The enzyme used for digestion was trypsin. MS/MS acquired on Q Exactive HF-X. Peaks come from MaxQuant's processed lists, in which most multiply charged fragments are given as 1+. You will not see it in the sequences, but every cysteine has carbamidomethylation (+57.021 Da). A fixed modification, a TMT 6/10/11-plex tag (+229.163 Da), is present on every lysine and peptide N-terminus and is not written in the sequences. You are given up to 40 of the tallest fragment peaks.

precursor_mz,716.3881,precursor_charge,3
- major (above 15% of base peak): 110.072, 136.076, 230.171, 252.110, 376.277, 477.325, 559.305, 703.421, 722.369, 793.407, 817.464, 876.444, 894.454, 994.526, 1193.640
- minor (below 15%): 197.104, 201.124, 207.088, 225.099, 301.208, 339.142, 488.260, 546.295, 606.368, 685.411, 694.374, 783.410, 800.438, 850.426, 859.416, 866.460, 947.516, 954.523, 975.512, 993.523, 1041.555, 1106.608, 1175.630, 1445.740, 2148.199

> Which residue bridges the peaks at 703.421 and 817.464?
The spacing of 114.043 matches asparagine (N), whose residue mass is 114.043.

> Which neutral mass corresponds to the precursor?
2146.142 Da; that is (m/z − 1.00728) times 3.

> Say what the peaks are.
703.42,y4
110.07,immonium H
894.45,b7
876.44,b7-H2O
793.41,b6
230.17,whole tag
477.33,y2
559.31,b4
817.46,y5
722.37,b5
252.11,int(HN)
376.28,y1
136.08,immonium Y
1193.64,b10
1106.61,b9
225.10,int(SH)
993.52,b8
339.14,int(SHN)
1175.63,b10-H2O
975.51,b8-H2O
1041.56,y7
606.37,y3
694.37,a5
207.09,int(SH-H2O)
197.10,int(SH-CO)
800.44,y5-NH3
685.41,y4-H2O
301.21,b1
954.52,y6
201.12,int(TV)
866.46,a7

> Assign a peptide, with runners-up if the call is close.
ASGNYATVISHNPETK
ID confidence: high

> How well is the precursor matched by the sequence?
A theoretical m/z of 716.3881 puts the error at 0.0 ppm.